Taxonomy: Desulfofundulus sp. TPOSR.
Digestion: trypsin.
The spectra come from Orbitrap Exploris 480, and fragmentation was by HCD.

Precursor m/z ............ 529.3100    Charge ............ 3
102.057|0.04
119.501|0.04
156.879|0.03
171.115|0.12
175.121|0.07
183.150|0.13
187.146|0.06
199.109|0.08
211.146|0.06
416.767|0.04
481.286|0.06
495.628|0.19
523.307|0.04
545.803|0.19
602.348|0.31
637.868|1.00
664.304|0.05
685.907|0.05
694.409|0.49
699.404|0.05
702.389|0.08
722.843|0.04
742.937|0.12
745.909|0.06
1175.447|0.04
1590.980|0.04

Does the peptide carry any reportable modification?
No, none.

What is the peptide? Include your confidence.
{"TPIAIEEGLRFAIR": 0.99}

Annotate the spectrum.
175.121	y1
416.767	y7(2+)
481.286	y8(2+)
545.803	y9(2+)
602.348	y10(2+)
637.868	y11(2+)
694.409	y12(2+)
742.937	y13(2+)
495.628	y13(3+)
199.109	b2
685.907	y12-NH3(2+)
171.115	a2
523.307	parent-H2O(3+)
183.150	internal PI-CO
211.146	internal PI
102.057	E immonium